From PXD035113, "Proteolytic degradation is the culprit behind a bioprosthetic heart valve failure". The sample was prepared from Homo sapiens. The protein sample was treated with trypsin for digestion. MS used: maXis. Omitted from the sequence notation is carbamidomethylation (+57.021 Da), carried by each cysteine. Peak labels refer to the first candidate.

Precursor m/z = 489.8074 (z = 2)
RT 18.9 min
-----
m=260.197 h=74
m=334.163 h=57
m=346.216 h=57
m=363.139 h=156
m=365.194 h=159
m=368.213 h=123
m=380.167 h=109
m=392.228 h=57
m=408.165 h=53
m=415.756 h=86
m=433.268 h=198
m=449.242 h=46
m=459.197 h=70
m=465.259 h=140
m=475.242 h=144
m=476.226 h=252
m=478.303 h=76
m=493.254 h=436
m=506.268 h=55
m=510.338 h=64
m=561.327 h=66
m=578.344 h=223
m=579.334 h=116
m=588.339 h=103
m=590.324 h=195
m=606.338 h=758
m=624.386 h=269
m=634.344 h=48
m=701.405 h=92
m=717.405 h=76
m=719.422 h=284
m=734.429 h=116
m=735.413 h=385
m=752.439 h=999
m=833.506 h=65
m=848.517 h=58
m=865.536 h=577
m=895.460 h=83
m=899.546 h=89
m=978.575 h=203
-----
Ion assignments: 260.197 is y2, 365.194 is int NHI, 368.213 is y6-17^2, 380.167 is int QNH, 433.268 is y7^2, 493.254 is int LQNH, 510.338 is y4, 578.344 is a5, 606.338 is b5, 624.386 is y5, 701.405 is b6-18, 719.422 is b6, 735.413 is y6-17, 752.439 is y6, 865.536 is y7
Peptide: ILQNHILK
Confidence in the match: 0.99
Could also be: none
Modified residues: none
Calculated monoisotopic mass: 977.6022 Da
Error: -2.0 ppm
Explained intensity: 66%
Bond coverage: 6 of 7
Taxon: Homo sapiens
Stretches of unproven order: L7-K8